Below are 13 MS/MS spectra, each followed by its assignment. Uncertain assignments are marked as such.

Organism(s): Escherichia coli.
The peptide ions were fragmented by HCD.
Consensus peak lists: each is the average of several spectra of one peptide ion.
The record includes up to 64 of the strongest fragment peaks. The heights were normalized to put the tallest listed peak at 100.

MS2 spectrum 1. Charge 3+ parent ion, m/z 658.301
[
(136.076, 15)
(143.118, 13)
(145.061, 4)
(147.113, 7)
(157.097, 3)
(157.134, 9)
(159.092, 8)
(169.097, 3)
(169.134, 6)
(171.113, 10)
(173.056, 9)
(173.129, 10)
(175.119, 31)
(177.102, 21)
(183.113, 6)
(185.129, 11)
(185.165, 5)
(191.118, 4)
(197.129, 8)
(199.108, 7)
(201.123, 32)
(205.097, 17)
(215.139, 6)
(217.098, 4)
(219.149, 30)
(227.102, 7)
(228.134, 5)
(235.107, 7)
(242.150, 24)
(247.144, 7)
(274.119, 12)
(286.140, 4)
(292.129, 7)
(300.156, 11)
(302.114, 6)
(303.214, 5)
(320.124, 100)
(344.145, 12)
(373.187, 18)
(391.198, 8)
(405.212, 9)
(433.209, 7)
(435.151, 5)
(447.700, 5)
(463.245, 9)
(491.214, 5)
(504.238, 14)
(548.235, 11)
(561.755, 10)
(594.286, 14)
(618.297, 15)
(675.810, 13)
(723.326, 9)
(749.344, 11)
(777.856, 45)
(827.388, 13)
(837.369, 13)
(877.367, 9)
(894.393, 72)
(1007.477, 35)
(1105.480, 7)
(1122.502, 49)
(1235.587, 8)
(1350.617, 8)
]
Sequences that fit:
#1 GDFVGFDIDLGNEMC(+57.02)KR, 99%
Backbone bonds with an ion: 15 of 16
Matched peaks:
m/z 143.118: internal LG-CO
m/z 145.061: a2
m/z 157.097: internal VG
m/z 171.113: internal LG
m/z 173.056: b2
m/z 175.119: y1
m/z 177.102: internal GF-CO
m/z 205.097: internal GF
m/z 219.149: internal FV-CO
m/z 247.144: internal FV
m/z 286.140: internal DLG
m/z 292.129: a3
m/z 302.114: b3-H2O
m/z 303.214: y2
m/z 320.124: b3
m/z 344.145: internal DID
m/z 433.209: internal GFDI
m/z 447.700: y7++
m/z 463.245: y3
m/z 491.214: internal FDID
m/z 504.238: y8++
m/z 561.755: y9++
m/z 594.286: y4
m/z 618.297: y10++
m/z 675.810: y11++
m/z 723.326: y5
m/z 749.344: y12++
m/z 777.856: y13++
m/z 827.388: y14++
m/z 837.369: y6
m/z 877.367: y7-NH3
m/z 894.393: y7
m/z 1007.477: y8
m/z 1105.480: y9-NH3
m/z 1122.502: y9
m/z 1235.587: y10
m/z 1350.617: y11

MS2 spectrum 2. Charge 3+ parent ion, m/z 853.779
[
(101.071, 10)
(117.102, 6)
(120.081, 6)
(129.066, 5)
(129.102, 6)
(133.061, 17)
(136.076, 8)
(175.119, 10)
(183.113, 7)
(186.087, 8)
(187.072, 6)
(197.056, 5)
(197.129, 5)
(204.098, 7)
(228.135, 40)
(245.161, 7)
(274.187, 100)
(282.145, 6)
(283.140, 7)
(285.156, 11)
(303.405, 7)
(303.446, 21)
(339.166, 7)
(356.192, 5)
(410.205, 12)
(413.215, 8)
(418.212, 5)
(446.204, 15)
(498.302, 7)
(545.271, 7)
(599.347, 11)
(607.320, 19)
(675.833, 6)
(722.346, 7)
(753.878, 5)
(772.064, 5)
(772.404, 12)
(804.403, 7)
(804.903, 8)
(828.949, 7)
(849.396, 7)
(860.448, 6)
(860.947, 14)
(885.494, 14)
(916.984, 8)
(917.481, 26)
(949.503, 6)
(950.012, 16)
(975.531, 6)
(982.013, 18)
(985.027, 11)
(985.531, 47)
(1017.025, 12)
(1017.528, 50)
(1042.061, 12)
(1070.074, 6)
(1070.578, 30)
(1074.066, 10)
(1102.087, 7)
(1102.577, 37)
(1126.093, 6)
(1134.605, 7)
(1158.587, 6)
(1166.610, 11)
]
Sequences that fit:
#1 GAVQGIAELITRPGLM(+15.99)N(+0.98)VDFADVR, 99%
Backbone bonds with an ion: 15 of 23
Matched peaks:
m/z 101.071: a2
m/z 120.081: immonium F
m/z 129.066: b2
m/z 175.119: y1
m/z 186.087: internal QG
m/z 187.072: internal AD
m/z 228.135: b3
m/z 274.187: y2
m/z 285.156: internal VQG
m/z 339.166: b4-NH3
m/z 356.192: b4
m/z 413.215: b5
m/z 607.320: y5
m/z 675.833: y12++
m/z 722.346: y6
m/z 753.878: y13++
m/z 772.404: y14-CH4SO++
m/z 804.403: y14++
m/z 804.903: y14++ isotope
m/z 828.949: y15-CH4SO++
m/z 860.947: y15++
m/z 885.494: y16-CH4SO++
m/z 917.481: y16++
m/z 950.012: y17-CH4SO++
m/z 982.013: y17++
m/z 985.531: y18-CH4SO++
m/z 1017.528: y18++
m/z 1042.061: y19-CH4SO++
m/z 1070.578: y20-CH4SO++
m/z 1074.066: y19++
m/z 1102.577: y20++
m/z 1134.605: y21-CH4SO++
m/z 1166.610: y21++

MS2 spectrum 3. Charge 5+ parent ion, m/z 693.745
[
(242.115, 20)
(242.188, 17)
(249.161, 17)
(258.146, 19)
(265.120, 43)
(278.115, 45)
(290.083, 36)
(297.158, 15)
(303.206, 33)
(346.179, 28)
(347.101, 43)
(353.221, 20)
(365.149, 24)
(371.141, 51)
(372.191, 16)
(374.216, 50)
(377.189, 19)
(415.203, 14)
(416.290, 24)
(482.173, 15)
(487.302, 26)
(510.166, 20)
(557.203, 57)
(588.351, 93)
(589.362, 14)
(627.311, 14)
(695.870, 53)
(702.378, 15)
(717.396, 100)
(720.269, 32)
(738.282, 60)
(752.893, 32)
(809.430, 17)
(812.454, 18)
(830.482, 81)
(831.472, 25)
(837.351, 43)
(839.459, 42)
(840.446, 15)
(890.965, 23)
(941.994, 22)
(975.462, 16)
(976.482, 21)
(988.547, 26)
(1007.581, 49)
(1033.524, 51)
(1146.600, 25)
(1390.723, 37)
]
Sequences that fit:
#1 EVC(+57.02)EGYVYNSIGIVTYLNPFIGHHNGDIVGK, 90%
Backbone bonds with an ion: 14 of 30
Matched peaks:
m/z 258.146: internal SIG
m/z 265.120: internal TY
m/z 278.115: internal YN
m/z 290.083: internal C(+57.02)E
m/z 303.206: y3
m/z 347.101: internal C(+57.02)EG
m/z 365.149: internal YNS
m/z 371.141: b3-H2O
m/z 372.191: internal NSIG
m/z 377.189: internal VYN
m/z 416.290: y4
m/z 510.166: internal C(+57.02)EGY
m/z 557.203: b5-H2O
m/z 588.351: y6
m/z 589.362: y6 isotope
m/z 695.870: y13++
m/z 702.378: y7
m/z 720.269: b6-H2O
m/z 738.282: b6
m/z 752.893: y14++
m/z 809.430: y15++
m/z 837.351: b7
m/z 839.459: y8
m/z 890.965: y16++
m/z 976.482: y9
m/z 1033.524: y10
m/z 1146.600: y11
m/z 1390.723: y13

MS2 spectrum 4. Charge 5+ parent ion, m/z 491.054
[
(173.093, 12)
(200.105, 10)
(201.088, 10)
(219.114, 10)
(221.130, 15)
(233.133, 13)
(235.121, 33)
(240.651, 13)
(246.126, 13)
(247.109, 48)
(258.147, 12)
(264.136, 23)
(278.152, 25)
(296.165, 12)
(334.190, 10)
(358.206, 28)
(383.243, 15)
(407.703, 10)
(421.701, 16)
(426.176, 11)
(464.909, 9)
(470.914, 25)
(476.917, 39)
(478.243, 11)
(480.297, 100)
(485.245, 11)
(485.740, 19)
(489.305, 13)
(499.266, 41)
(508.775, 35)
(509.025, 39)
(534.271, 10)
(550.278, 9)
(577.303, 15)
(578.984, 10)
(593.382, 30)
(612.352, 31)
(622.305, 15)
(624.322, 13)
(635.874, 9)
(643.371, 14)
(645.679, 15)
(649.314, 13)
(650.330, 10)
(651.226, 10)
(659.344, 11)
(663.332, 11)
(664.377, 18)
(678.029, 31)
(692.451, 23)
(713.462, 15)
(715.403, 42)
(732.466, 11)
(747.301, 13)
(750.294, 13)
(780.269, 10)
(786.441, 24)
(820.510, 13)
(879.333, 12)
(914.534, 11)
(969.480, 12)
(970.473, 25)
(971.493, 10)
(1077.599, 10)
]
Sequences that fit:
#1 GAQYPAEHNVGHLYKAPETLQK, 90%
Backbone bonds with an ion: 9 of 21
Matched peaks:
m/z 258.147: y2-NH3
m/z 358.206: y6++
m/z 489.305: y4
m/z 578.984: y15+++
m/z 645.679: y17+++
m/z 664.377: y11++
m/z 678.029: y18+++
m/z 715.403: y6
m/z 786.441: y7
m/z 914.534: y8
m/z 1077.599: y9

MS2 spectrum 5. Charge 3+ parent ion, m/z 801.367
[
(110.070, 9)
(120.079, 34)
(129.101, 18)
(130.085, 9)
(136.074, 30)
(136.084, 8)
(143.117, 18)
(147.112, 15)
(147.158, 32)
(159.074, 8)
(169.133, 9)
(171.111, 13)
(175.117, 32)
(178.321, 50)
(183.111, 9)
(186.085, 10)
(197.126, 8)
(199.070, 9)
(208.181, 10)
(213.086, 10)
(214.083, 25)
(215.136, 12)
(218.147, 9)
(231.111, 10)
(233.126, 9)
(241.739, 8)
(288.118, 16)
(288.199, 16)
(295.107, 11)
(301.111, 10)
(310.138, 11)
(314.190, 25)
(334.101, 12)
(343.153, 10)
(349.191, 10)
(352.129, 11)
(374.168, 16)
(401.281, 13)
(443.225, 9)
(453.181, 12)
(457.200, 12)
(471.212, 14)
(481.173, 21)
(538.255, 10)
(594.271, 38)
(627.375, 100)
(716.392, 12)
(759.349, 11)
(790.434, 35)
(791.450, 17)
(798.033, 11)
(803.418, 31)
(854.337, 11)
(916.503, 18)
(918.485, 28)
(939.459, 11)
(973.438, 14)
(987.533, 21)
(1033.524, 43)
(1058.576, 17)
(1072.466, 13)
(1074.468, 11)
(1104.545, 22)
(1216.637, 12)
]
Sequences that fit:
#1 FM(+15.99)GEPEFTIDN(+0.98)ADQYPEILR, 99%
Backbone bonds with an ion: 12 of 19
Matched peaks:
m/z 120.079: immonium F
m/z 136.074: immonium Y
m/z 175.117: y1
m/z 231.111: b2-CH4SO
m/z 288.199: y2
m/z 295.107: b2
m/z 314.190: y5++
m/z 334.101: internal M(+15.99)GE
m/z 352.129: b3
m/z 374.168: internal PEF
m/z 401.281: y3
m/z 453.181: a4
m/z 481.173: b4
m/z 627.375: y5
m/z 790.434: y6
m/z 791.450: y6 isotope
m/z 854.337: b7
m/z 918.485: y7
m/z 1033.524: y8
m/z 1104.545: y9

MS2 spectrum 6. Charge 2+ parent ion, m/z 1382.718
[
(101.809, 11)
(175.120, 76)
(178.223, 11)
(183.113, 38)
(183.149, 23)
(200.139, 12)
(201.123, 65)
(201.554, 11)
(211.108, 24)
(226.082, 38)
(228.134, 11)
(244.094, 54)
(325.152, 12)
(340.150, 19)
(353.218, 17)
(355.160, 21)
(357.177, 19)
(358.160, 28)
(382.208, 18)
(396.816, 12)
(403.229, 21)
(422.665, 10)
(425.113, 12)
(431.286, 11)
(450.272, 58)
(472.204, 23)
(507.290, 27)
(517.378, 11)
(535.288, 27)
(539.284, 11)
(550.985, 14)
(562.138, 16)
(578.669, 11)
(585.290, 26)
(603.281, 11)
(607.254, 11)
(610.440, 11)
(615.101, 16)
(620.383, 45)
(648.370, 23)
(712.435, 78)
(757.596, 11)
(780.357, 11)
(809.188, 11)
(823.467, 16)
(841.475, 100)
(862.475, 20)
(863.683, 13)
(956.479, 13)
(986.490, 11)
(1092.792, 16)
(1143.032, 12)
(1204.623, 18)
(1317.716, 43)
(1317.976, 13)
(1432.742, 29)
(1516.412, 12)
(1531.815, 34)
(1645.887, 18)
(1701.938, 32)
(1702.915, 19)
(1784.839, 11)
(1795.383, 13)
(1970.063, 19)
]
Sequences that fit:
#1 E(-18.01)VEN(+0.98)LPLN(+0.98)GIGLVDLTFDEPLVLDR, 99%
Backbone bonds with an ion: 11 of 24
Matched peaks:
m/z 175.120: y1
m/z 183.113: a2
m/z 211.108: b2
m/z 228.134: internal GIG
m/z 340.150: b3
m/z 358.160: internal EN(+0.98)L
m/z 403.229: y3
m/z 712.435: y6
m/z 823.467: y7-H2O
m/z 841.475: y7
m/z 1204.623: y10
m/z 1317.716: y11
m/z 1432.742: y12
m/z 1531.815: y13
m/z 1701.938: y15
m/z 1702.915: y15 isotope
m/z 1970.063: y18-NH3

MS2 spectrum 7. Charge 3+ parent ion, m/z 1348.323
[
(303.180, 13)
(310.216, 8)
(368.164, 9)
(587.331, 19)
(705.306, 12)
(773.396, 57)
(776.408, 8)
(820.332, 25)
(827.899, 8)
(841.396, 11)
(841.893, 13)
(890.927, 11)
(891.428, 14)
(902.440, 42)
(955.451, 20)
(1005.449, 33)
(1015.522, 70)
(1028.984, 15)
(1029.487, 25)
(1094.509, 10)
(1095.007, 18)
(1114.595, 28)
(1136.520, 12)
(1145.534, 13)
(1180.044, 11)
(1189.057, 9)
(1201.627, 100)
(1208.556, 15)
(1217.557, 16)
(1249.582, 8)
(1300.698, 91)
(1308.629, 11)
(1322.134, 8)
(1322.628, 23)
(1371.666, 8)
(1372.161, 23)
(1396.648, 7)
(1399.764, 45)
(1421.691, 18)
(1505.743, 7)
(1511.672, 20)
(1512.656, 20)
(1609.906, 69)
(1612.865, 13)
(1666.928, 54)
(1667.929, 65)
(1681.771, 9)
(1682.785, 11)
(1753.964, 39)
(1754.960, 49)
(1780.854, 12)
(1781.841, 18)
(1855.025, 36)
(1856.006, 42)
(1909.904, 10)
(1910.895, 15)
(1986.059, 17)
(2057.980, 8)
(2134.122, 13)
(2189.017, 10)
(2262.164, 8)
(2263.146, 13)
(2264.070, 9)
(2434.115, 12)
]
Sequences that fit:
#1 GFYAEHDGKPFFDGLVEFMTSGPIVVSVLEGEN(+0.98)AVQR, 90%
Backbone bonds with an ion: 17 of 36
Matched peaks:
m/z 303.180: y2
m/z 310.216: internal PIV
m/z 368.164: b3
m/z 705.306: b6
m/z 820.332: b7
m/z 841.396: b15++
m/z 841.893: b15++ isotope
m/z 890.927: b16++
m/z 891.428: b16++ isotope
m/z 955.451: b17++
m/z 1005.449: b9
m/z 1028.984: b18++
m/z 1029.487: b18++ isotope
m/z 1094.509: b19++
m/z 1095.007: b19++ isotope
m/z 1136.520: b20-NH3++
m/z 1180.044: b21-NH3++
m/z 1208.556: b22-NH3++
m/z 1249.582: b11
m/z 1322.134: b24++
m/z 1322.628: b24++ isotope
m/z 1371.666: b25++
m/z 1372.161: b25++ isotope
m/z 1396.648: b12
m/z 1505.743: b28-NH3++
m/z 1511.672: b13
m/z 1512.656: b13 isotope
m/z 1667.929: y16
m/z 1681.771: b15
m/z 1682.785: b15 isotope
m/z 1754.960: y17
m/z 1780.854: b16
m/z 1781.841: b16 isotope
m/z 1856.006: y18
m/z 1909.904: b17
m/z 1910.895: b17 isotope
m/z 2134.122: y20
m/z 2263.146: y21

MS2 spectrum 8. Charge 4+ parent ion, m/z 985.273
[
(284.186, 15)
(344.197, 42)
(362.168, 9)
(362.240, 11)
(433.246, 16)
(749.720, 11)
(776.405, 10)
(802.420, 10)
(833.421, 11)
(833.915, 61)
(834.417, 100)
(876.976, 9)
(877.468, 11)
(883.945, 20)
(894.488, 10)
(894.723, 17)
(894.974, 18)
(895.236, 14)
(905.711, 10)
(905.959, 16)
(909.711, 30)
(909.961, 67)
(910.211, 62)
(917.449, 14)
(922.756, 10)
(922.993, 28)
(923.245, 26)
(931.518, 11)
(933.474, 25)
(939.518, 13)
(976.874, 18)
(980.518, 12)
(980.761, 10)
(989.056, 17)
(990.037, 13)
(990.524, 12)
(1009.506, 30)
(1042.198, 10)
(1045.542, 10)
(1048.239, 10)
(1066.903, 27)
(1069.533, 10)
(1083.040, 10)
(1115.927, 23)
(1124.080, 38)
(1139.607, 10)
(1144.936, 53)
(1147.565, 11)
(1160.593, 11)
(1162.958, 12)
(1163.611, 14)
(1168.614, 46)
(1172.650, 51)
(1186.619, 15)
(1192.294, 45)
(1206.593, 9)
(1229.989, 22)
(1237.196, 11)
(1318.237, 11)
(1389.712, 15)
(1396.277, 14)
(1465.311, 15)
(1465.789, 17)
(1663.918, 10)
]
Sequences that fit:
#1 FTIAASFGN(+0.98)VHGVYKPGN(+0.98)VVLTPTILRDSQEYVSKK, 90%
Backbone bonds with an ion: 12 of 35
Matched peaks:
m/z 344.197: b3-H2O
m/z 362.240: y3
m/z 433.246: b4
m/z 894.974: y33++++
m/z 895.236: y33++++ isotope
m/z 923.245: y34++++
m/z 931.518: y25+++
m/z 939.518: y16++
m/z 980.518: y17-NH3++
m/z 980.761: parent-H2O++++
m/z 989.056: y17++
m/z 1009.506: b10
m/z 1186.619: b23++
m/z 1237.196: y22++
m/z 1465.311: y26++
m/z 1465.789: y12
m/z 1663.918: y14

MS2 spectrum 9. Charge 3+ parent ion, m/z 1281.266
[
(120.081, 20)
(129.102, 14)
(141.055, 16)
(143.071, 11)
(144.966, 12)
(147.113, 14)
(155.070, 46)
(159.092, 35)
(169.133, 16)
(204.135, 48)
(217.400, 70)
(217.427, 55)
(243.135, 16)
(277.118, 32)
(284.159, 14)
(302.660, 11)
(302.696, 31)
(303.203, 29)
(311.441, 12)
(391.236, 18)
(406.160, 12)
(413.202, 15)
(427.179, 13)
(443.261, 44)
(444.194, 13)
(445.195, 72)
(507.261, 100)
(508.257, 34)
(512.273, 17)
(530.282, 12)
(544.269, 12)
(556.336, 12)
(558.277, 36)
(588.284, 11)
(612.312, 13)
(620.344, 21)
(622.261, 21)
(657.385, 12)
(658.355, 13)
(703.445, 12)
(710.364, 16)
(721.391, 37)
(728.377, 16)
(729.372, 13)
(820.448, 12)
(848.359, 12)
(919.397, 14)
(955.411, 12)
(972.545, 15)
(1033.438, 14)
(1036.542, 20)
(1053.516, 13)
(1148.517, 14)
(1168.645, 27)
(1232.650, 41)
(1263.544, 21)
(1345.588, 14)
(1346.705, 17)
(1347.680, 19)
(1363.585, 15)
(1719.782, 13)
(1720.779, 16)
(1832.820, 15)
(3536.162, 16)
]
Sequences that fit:
#1 FSLNC(+57.02)PEAN(+0.98)LSEWEQVIFEEAN(+0.98)PVSEVTIGM(+15.99)VGK, 90%
Backbone bonds with an ion: 14 of 33
Matched peaks:
m/z 120.081: immonium F
m/z 129.102: y1-H2O
m/z 147.113: y1
m/z 159.092: immonium W
m/z 204.135: y2
m/z 284.159: internal PVS
m/z 303.203: y3
m/z 406.160: internal FEE
m/z 413.202: internal PVSE
m/z 443.261: y5-CH4SO
m/z 444.194: internal WEQ
m/z 445.195: internal N(+0.98)LSE
m/z 507.261: y5
m/z 508.257: y5 isotope
m/z 512.273: internal PVSEV
m/z 620.344: y6
m/z 622.261: b5
m/z 657.385: y7-CH4SO
m/z 721.391: y7
m/z 820.448: y8
m/z 848.359: b7
m/z 919.397: b8
m/z 972.545: y10-CH4SO
m/z 1036.542: y10
m/z 1168.645: y12-CH4SO
m/z 1232.650: y12
m/z 1345.588: b12-H2O
m/z 1347.680: y13
m/z 1363.585: b12

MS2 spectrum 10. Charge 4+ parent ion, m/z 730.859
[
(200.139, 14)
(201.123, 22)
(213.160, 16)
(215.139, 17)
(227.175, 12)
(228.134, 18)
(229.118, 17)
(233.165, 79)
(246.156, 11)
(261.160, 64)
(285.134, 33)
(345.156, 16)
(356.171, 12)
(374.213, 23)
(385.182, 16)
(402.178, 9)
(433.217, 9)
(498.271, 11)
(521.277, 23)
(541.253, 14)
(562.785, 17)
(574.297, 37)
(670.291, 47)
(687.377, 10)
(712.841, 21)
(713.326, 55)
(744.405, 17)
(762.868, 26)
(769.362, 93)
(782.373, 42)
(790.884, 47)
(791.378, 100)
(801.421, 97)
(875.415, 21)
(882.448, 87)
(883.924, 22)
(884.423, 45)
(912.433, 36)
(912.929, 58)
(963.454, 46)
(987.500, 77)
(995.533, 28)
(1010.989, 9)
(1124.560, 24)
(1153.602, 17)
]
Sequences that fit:
#1 FHAGQEVLLTGWGVGEN(+0.98)HWGGLAEQAR, 99%
Backbone bonds with an ion: 20 of 26
Matched peaks:
m/z 201.123: internal EV-CO
m/z 213.160: internal VL
m/z 215.139: internal LT
m/z 227.175: internal LL
m/z 228.134: internal GGL
m/z 229.118: internal EV
m/z 246.156: y2
m/z 285.134: b2
m/z 345.156: internal TGW
m/z 356.171: b3
m/z 374.213: y3
m/z 385.182: b7++
m/z 402.178: internal TGWG
m/z 433.217: b8-NH3++
m/z 498.271: b9++
m/z 541.253: b5
m/z 562.785: y10++
m/z 574.297: y5
m/z 670.291: b6
m/z 687.377: y6
m/z 713.326: y13++
m/z 744.405: y7
m/z 762.868: y14++
m/z 769.362: b7
m/z 782.373: y15-H2O++
m/z 791.378: y15++
m/z 801.421: y8
m/z 875.415: y16-H2O++
m/z 882.448: b8
m/z 884.423: y16++
m/z 912.929: y17++
m/z 963.454: y18++
m/z 987.500: y9
m/z 995.533: b9
m/z 1010.989: y19-H2O++
m/z 1124.560: y10
m/z 1153.602: b11

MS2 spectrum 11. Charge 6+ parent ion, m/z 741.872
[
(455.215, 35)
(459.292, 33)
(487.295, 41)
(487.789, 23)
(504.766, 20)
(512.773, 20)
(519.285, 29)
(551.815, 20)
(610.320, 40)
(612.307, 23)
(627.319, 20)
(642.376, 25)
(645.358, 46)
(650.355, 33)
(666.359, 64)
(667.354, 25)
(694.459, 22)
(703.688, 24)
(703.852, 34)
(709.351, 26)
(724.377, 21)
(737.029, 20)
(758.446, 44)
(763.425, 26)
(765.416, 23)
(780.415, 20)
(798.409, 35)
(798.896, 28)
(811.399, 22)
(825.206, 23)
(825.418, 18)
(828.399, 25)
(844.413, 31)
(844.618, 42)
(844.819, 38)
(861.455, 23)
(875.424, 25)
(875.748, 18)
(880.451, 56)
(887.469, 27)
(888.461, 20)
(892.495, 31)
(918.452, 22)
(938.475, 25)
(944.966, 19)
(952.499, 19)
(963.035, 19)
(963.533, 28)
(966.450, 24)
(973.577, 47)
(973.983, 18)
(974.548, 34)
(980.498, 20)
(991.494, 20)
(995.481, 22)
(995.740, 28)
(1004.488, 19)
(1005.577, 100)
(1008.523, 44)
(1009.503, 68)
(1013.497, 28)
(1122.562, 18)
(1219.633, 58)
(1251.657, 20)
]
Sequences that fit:
#1 GATPAASDIQEAKEILVEHYDNIEQKIDDIDHEIADLQAK, 30%
#2 GATPAASDIQEAKEILVEHYDN(+0.98)IEQKIDNIDHEIADLQAK, 25%
#3 GATPAASDIQEAKEILVEHYDNIEQKIDN(+0.98)IDHEIADLQAK, 5%
#4 something else, 40%
Matched peaks (best match):
m/z 459.292: y4
m/z 512.773: y9++
m/z 612.307: b13-NH3++
m/z 645.358: y6
m/z 703.688: y37^6
m/z 703.852: y37^6 isotope
m/z 758.446: y7
m/z 798.409: b16++
m/z 887.469: y8
m/z 888.461: y8 isotope
m/z 1122.562: y10-NH3

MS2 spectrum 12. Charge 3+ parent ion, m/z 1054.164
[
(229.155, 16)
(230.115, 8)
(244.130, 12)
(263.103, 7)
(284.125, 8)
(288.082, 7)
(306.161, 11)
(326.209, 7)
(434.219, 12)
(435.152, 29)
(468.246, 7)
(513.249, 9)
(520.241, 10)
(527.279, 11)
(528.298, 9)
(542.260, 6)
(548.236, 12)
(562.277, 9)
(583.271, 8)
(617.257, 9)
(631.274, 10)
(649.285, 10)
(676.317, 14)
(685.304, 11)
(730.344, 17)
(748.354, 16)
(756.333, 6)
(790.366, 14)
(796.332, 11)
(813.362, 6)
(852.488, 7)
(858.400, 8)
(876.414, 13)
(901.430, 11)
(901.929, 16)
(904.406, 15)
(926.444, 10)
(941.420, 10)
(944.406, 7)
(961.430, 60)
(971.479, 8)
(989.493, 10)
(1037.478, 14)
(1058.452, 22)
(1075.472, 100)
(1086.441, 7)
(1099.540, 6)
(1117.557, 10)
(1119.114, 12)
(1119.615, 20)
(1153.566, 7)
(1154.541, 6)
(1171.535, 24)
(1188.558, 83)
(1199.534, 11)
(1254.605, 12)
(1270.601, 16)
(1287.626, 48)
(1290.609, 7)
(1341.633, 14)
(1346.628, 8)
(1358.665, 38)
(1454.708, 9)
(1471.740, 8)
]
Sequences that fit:
#1 FDGDITVQLQGDGPMN(+0.98)LAVINGNNNQQMR, 99%
Backbone bonds with an ion: 21 of 28
Matched peaks:
m/z 263.103: b2
m/z 288.082: internal DGD
m/z 306.161: y2
m/z 434.219: y3
m/z 435.152: b4
m/z 520.241: a5
m/z 548.236: b5
m/z 562.277: y4
m/z 631.274: b6-H2O
m/z 649.285: b6
m/z 676.317: y5
m/z 730.344: b7-H2O
m/z 748.354: b7
m/z 790.366: y6
m/z 858.400: b8-H2O
m/z 876.414: b8
m/z 904.406: y7
m/z 944.406: y8-NH3
m/z 961.430: y8
m/z 971.479: b9-H2O
m/z 989.493: b9
m/z 1058.452: y9-NH3
m/z 1075.472: y9
m/z 1099.540: b10-H2O
m/z 1117.557: b10
m/z 1171.535: y10-NH3
m/z 1188.558: y10
m/z 1270.601: y11-NH3
m/z 1287.626: y11
m/z 1341.633: y12-NH3
m/z 1346.628: b13
m/z 1358.665: y12
m/z 1454.708: y13-NH3
m/z 1471.740: y13

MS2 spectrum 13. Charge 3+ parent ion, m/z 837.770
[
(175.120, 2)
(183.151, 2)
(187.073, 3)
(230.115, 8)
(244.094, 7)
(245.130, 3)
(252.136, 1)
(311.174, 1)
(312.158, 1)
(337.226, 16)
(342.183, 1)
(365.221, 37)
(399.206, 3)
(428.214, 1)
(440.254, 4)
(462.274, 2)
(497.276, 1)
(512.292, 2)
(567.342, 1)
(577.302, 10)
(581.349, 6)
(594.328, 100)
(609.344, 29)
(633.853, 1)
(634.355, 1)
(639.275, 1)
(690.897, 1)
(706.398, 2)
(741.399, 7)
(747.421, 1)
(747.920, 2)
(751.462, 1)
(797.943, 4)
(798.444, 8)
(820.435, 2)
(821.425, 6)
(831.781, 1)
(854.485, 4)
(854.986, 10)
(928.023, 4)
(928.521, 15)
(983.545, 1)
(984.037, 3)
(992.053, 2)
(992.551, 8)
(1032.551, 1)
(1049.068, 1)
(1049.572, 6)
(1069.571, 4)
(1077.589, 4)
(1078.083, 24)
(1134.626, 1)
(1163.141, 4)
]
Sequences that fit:
#1 GEGLGN(+0.98)QFLTNIRETEAIGHVVR, 50%
#2 GEGLGNQFLTN(+0.98)IRETEAIGHVVR, 50%
Matched peaks (best match):
m/z 175.120: y1
m/z 187.073: b2
m/z 244.094: b3
m/z 567.342: y5
m/z 633.853: y11++
m/z 634.355: y11++ isotope
m/z 639.275: b7-H2O
m/z 747.421: y13++
m/z 747.920: y13++ isotope
m/z 751.462: y7
m/z 797.943: y14++
m/z 831.781: parent-H2O+++
m/z 854.485: y15++
m/z 928.023: y16++
m/z 983.545: y17-NH3++
m/z 984.037: y17-NH3++ isotope
m/z 992.053: y17++
m/z 1049.572: y18++
m/z 1069.571: y19-NH3++
m/z 1078.083: y19++
m/z 1134.626: y20++
m/z 1163.141: y21++